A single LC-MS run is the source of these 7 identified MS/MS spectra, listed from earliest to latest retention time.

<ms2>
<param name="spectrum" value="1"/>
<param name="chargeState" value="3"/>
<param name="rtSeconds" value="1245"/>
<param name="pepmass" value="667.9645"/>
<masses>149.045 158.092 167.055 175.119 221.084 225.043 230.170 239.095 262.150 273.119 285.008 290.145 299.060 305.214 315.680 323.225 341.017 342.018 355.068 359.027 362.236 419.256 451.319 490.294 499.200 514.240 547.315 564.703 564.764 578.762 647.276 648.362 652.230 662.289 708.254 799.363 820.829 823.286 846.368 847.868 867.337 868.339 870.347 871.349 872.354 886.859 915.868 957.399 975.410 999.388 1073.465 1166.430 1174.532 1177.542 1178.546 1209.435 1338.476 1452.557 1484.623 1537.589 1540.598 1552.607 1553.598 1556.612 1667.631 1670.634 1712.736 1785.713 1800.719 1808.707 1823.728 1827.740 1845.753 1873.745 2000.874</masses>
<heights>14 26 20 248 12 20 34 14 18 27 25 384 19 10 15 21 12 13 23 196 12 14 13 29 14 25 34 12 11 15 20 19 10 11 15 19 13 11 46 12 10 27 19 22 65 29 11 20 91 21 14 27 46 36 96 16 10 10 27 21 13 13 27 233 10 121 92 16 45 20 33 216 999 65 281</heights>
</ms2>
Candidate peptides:
1. [TMTpro]-GGAGTQGGDEAQGQGDDR + a sodium ion in place of a proton (+21.982 Da) (site open), 90%
From protein: E3 ubiquitin-protein ligase TRIM56 (Trim56, Q80VI1) | Location: 383-400
Annotated peaks:
y1-NH3: 158.092
y1: 175.119
y2-NH3: 273.119
y2: 290.145
whole tag: 305.214
b1: 362.236
b2: 419.256
b3: 490.294
b4: 547.315
y6: 647.276
b5: 648.362
prec-NH3^3: 662.289
y17^2: 820.829
y8: 846.368
y9-H2O: 957.399
y9: 975.410
y12-NH3: 1209.435
b16: 1712.736

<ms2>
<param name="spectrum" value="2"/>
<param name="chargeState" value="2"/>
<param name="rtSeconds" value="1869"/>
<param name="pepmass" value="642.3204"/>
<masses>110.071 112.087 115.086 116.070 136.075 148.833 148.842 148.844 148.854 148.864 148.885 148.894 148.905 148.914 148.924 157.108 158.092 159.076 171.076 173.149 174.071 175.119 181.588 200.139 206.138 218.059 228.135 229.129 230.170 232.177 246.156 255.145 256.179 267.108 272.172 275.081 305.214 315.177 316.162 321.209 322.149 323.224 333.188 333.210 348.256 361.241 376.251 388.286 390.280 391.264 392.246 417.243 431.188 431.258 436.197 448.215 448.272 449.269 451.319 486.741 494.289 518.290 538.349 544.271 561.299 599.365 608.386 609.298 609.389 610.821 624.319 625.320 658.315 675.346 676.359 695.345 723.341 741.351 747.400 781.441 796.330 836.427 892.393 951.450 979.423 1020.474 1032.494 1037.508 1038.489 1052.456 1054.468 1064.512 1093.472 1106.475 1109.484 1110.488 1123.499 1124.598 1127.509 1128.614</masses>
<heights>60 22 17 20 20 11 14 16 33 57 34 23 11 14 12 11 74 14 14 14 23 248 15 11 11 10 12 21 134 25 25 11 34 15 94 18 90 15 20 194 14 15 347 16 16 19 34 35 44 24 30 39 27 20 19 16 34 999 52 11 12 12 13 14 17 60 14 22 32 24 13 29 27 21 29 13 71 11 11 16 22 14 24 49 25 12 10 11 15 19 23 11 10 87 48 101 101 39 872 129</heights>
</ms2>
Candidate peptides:
1. [TMTpro]-SGC[Carbamidomethyl]NLDSAR, 99%
Elemental formula: C44[13C]7H87N15[15N]2O19S | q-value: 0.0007
Annotated peaks:
immonium R-NH3: 112.087
y1-H2O: 157.108
y1-NH3: 158.092
y1: 175.119
y2-NH3: 229.129
y2: 246.156
whole tag: 305.214
y3-H2O: 315.177
y3-NH3: 316.162
y3: 333.188
b1: 392.246
y4-NH3: 431.188
b2-H2O: 431.258
y4: 448.215
b2: 449.269
y5-NH3: 544.271
y5: 561.299
b3: 609.298
y6-NH3: 658.315
y6: 675.346
a4: 695.345
b4: 723.341
b5: 836.427
y8: 892.393
b6: 951.450
b7-H2O: 1020.474
b7: 1038.489

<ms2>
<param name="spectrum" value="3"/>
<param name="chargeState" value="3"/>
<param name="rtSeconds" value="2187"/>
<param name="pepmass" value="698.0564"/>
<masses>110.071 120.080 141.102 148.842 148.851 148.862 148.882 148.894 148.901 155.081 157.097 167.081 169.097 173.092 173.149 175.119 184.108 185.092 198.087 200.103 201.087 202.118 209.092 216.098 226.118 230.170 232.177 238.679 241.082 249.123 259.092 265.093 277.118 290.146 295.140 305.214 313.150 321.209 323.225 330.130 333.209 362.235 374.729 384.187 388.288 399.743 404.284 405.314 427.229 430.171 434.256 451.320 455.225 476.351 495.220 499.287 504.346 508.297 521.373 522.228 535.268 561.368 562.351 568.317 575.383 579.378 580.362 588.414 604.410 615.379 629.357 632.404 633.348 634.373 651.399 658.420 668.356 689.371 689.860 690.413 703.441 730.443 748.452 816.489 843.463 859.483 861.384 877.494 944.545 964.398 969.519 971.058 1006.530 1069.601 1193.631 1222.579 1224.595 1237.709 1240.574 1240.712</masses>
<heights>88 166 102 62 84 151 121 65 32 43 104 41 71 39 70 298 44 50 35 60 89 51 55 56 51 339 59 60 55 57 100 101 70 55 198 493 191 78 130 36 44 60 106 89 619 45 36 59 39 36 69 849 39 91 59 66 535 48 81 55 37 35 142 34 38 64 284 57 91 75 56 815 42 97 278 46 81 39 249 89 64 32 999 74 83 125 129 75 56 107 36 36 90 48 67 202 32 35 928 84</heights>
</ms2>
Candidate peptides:
1. K[TMTpro]AQPSQAAEEPAEK[TMTpro], 90%
2. [TMTpro]-KAQPSQAAEEPAEK[TMTpro], 10%
Positional isomers that this scan does not fully resolve.
Elemental formula: C78[13C]14H152N20[15N]4O30 | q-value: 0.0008 | From protein: Proteasome subunit alpha type-1 (Psma1, Q9R1P4) | Location: 243-256
Annotated peaks (first sequence):
int(QPS-H2O): 295.140
whole tag: 305.214
int(QPS): 313.150
int(AEE): 330.130
y4^2: 374.729
int(AQPS): 384.187
b5-H2O^2: 399.743
a1: 405.314
y1: 451.320
int(PSQAA): 455.225
a2: 476.351
b7-H2O^2: 499.287
b2: 504.346
b7^2: 508.297
y2-H2O: 562.351
y2: 580.362
a3: 604.410
b3-NH3: 615.379
b3: 632.404
y3-NH3: 634.373
y3: 651.399
y4-H2O: 730.443
y4: 748.452
b5: 816.489
y5-H2O: 859.483
y5: 877.494
b6: 944.545
y6: 1006.530
b8-NH3: 1069.601

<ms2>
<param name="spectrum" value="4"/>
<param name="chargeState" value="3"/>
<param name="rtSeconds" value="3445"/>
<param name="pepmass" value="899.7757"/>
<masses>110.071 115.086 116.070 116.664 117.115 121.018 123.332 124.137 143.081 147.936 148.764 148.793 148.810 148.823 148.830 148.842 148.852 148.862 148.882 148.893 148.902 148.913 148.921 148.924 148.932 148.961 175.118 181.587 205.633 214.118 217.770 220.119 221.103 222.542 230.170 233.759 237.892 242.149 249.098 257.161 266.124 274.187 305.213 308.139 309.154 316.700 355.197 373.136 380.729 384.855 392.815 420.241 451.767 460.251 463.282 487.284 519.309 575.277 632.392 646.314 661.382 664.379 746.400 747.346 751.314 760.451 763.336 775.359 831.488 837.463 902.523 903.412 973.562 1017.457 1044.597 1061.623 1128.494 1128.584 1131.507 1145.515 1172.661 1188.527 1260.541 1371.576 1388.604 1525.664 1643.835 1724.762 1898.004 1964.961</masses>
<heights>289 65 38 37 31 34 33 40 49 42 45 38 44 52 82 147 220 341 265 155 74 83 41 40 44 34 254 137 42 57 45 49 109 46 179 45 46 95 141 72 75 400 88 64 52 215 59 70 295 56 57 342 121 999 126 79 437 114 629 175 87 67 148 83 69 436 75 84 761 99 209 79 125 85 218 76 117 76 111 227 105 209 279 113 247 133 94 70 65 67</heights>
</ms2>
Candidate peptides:
1. [TMTpro]-DVLQAAAAQHQDQNQEAN[Deamidated]GEVR, 99%
Elemental formula: C104[13C]7H178N34[15N]2O42 | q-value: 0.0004 | From protein: Golgin subfamily A member 3 (Golga3, P55937) | Location: 359-380
Annotated peaks:
immonium H: 110.071
int(AA-CO): 115.086
int(AA): 143.081
y1: 175.118
int(AAA): 214.118
int(LQ): 242.149
y2-NH3: 257.161
int(QH): 266.124
y2: 274.187
whole tag: 305.213
int(EAN[Deamidated]G): 373.136
b1: 420.241
y4: 460.251
b2: 519.309
y5: 575.277
b3: 632.392
y6: 646.314
b4: 760.451
y13^2: 763.336
y7: 775.359
b5: 831.488
b6: 902.523
y8: 903.412
b7: 973.562
y9: 1017.457
b8: 1044.597
y10-NH3: 1128.494
y10: 1145.515
b9: 1172.661
y11: 1260.541
y12-NH3: 1371.576
y12: 1388.604
y13: 1525.664
y15: 1724.762

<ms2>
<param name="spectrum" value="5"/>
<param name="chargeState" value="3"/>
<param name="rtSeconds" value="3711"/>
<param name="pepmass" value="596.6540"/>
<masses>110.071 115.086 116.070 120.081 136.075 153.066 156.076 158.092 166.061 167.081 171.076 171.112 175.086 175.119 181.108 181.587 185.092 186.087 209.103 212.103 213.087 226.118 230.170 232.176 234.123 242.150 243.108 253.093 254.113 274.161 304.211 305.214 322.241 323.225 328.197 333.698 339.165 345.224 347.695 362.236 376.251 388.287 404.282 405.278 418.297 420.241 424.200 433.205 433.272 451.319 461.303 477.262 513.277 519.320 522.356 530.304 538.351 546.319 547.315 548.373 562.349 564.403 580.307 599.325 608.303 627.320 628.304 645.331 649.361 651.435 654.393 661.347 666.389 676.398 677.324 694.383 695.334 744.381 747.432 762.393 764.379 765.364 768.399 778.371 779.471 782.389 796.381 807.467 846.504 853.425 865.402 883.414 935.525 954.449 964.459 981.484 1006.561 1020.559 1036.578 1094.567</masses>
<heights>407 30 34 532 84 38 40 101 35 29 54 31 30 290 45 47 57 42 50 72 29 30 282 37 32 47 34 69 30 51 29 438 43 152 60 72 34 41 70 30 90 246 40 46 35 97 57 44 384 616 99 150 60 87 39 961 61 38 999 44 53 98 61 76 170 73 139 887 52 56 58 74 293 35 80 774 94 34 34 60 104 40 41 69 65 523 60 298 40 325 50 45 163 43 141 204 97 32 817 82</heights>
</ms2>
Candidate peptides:
1. [TMTpro]-QNFLQAHN[Deamidated]GQGLR, 99%
Elemental formula: C71[13C]7H123N23[15N]2O23 | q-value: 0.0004 | From protein: Tyrosine-protein phosphatase non-receptor type 23 (Ptpn23, Q6PB44) | Location: 1659-1671
Annotated peaks:
immonium H: 110.071
immonium F: 120.081
y1-NH3: 158.092
int(GL): 171.112
y1: 175.119
int(AH-CO): 181.108
int(GQ): 186.087
int(AH): 209.103
int(LQ): 242.150
int(GQG): 243.108
int(HN[Deamidated]): 253.093
whole tag: 305.214
y3-NH3: 328.197
y3: 345.224
a1: 405.278
b1: 433.272
y5-NH3: 513.277
a2: 519.320
y5: 530.304
b2: 547.315
y6-NH3: 628.304
y6: 645.331
a3: 666.389
b3: 694.383
y7-NH3: 765.364
a4: 779.471
y7: 782.389
b4: 807.467
y8: 853.425
b5: 935.525
y9-NH3: 964.459
y9: 981.484
b6: 1006.561
y10: 1094.567

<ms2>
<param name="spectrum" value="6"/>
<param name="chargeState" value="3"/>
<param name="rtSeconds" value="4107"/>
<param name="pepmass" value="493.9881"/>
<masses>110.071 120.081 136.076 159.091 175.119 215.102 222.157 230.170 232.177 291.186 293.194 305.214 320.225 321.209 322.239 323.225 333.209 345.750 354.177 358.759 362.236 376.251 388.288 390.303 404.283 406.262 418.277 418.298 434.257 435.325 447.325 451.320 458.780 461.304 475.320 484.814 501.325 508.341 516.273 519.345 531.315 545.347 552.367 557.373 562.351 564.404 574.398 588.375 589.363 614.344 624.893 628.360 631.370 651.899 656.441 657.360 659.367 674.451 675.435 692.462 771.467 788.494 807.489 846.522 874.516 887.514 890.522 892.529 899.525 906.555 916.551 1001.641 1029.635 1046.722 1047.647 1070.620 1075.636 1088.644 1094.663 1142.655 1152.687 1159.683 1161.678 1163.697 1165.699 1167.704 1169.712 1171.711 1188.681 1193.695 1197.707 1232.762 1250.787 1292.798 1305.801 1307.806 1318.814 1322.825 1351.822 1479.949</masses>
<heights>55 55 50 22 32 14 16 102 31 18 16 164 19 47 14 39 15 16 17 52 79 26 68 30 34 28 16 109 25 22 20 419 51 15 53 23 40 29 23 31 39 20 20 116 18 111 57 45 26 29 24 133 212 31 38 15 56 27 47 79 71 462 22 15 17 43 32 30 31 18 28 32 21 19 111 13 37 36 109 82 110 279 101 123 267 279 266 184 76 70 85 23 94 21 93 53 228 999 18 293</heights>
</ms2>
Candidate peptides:
1. [TMTpro]-LRVDQLK[TMTpro], 90%
Elemental formula: C54[13C]14H120N14[15N]4O17
Annotated peaks:
whole tag: 305.214
a1: 390.303
b1: 418.298
y1: 451.320
b5^2: 458.780
b2-NH3: 557.373
y2: 564.404
b2: 574.398
b3-NH3: 656.441
y3-H2O: 674.451
y3-NH3: 675.435
y3: 692.462
b4-NH3: 771.467
b4: 788.494
y4: 807.489
b5-NH3: 899.525
y5: 906.555
b5: 916.551
a6: 1001.641
b6: 1029.635
prec: 1479.949

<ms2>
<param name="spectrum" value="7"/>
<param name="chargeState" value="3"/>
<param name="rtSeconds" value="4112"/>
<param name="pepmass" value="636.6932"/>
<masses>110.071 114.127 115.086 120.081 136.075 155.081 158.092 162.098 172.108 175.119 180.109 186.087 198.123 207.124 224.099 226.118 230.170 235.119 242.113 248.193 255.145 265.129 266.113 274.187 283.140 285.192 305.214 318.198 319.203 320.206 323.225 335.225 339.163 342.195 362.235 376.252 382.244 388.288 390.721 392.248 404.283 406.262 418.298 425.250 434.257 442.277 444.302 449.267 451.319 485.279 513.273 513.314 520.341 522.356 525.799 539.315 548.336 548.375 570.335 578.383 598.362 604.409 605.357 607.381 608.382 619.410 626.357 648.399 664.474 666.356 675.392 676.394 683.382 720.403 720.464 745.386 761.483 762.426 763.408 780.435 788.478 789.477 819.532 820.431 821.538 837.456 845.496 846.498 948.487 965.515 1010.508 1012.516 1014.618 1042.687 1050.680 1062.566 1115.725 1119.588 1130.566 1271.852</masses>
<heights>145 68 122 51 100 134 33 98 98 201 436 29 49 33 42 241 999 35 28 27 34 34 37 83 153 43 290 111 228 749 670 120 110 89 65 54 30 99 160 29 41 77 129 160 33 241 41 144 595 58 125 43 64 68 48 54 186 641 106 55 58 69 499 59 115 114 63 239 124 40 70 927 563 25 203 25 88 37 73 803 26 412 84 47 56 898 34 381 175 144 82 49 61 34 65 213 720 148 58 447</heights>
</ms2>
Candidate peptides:
1. [TMTpro]-GSVGALGPQGPP[Oxidation]GAPGIR, 90%
Elemental formula: C77[13C]7H139N23[15N]2O25 | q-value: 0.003 | From protein: Collagen, type IX, alpha 3 (Col9a3, A2ACT7) | Location: 381-398
Annotated peaks:
y1-NH3: 158.092
y1: 175.119
int(GAP): 226.118
int(P[Oxidation]GA): 242.113
int(GPQ): 283.140
whole tag: 305.214
int(PP[Oxidation]GA): 339.163
y7^2: 342.195
b1: 362.235
y8^2: 390.721
y4-NH3: 425.250
y4: 442.277
b2: 449.267
y5: 513.314
a3: 520.341
b3: 548.336
y6: 570.335
b4: 605.357
a5: 648.399
y7-NH3: 666.356
b5: 676.394
y7: 683.382
a6: 761.483
y8-NH3: 763.408
y8: 780.435
b6: 789.477
y9-NH3: 820.431
y9: 837.456
b7: 846.498
y10-NH3: 948.487
y10: 965.515
y11: 1062.566
y12: 1119.588

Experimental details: The sample originates from Mus musculus. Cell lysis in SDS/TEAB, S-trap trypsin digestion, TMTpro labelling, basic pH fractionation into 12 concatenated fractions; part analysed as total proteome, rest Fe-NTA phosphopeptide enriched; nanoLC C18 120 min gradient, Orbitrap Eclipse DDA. Digestion: trypsin.